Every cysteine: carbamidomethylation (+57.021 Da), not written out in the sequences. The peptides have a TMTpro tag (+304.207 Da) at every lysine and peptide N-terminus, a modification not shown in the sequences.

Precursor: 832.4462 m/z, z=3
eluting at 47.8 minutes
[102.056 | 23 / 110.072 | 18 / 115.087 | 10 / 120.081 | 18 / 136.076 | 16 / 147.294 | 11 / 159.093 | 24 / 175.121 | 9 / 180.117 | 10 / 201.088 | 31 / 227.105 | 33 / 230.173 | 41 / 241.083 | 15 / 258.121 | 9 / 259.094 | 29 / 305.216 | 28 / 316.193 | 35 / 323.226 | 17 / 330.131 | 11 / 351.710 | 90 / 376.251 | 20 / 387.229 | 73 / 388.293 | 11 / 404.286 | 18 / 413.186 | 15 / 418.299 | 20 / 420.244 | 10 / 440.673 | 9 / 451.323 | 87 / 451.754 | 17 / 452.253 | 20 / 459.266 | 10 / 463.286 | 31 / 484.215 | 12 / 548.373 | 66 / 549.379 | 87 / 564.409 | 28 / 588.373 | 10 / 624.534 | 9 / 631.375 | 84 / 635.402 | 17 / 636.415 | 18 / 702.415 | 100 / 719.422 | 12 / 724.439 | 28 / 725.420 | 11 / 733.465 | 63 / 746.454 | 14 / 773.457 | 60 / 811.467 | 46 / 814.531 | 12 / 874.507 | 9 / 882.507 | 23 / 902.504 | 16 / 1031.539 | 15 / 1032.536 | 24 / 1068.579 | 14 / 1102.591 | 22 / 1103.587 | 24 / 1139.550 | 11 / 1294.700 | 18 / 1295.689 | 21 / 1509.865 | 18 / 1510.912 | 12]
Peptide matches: {"ASPAAAEEAVPEWASCLK": "near certain"}
Molecular formula: C98[13C]14H177N23[15N]4O34S
Mass error: +5.8 ppm
Share of listed intensity explained: 42%
Backbone bonds with an ion: 15 of 17
Protein match: Synaptopodin (Synpo, Q8CC35)
Species: Mus musculus
Marked peaks:
Imm-E	102.056
Imm-W	159.093
cleaved tag	305.216
int. AEE	330.131
b1	376.251
int. PEW	413.186
y1	451.323
b2	463.286
y2	564.409
b4	631.375
b5	702.415
y3	724.439
b6	773.457
y4	811.467
a7	874.507
y5	882.507
b7	902.504
b8	1031.539
y6	1068.579
b9	1102.591
b9 isotope	1103.587
y8	1294.700

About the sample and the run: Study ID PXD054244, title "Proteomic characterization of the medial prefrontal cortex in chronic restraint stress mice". Source organism: Mus musculus. Proteins were cut into peptides with trypsin. These spectra were measured on Orbitrap Fusion Lumos.